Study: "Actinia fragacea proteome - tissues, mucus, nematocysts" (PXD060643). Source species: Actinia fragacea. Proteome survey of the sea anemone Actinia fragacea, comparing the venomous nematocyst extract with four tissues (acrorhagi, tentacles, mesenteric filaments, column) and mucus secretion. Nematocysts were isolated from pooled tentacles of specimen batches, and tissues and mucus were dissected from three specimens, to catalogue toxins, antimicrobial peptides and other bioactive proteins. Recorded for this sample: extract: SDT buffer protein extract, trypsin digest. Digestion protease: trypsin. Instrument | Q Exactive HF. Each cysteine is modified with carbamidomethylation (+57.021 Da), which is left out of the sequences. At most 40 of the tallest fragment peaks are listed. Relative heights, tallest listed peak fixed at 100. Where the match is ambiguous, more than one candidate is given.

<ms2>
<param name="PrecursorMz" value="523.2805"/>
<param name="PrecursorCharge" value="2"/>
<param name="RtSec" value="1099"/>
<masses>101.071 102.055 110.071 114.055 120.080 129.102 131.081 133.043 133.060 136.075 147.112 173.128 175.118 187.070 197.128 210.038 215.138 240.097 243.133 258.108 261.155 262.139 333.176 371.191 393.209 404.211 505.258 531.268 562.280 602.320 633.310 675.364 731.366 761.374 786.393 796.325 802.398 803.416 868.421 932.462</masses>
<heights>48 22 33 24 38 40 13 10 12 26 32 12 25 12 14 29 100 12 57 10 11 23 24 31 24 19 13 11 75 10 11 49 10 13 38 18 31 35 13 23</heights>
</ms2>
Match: LEQLGTAADK (secure)
Chemical formula: C44H76N12O17 | Monoisotopic mass: 1044.5451 Da | Precursor mass error: +1.2 ppm | Matched intensity: 65% | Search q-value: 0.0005 | Protein: Sorbitol dehydrogenase (LOC116290256, A0A6P8HKA1) | Order not fixed by the main ion series: none
Interpreted peaks: [(101.07, "imm(Q)"), (102.06, "imm(E)"), (129.10, "y1-H2O+"), (147.11, "y1+"), (187.07, "AD internal"), (215.14, "a2+"), (240.10, "EQ-H2O internal"), (243.13, "b2+"), (258.11, "EQ internal"), (262.14, "y2+"), (333.18, "y3+"), (371.19, "b3+"), (393.21, "y8-H2O++"), (404.21, "y4+"), (505.26, "y5+"), (562.28, "y6+"), (675.36, "y7+"), (786.39, "y8-NH3+"), (803.42, "y8+"), (932.46, "y9+")]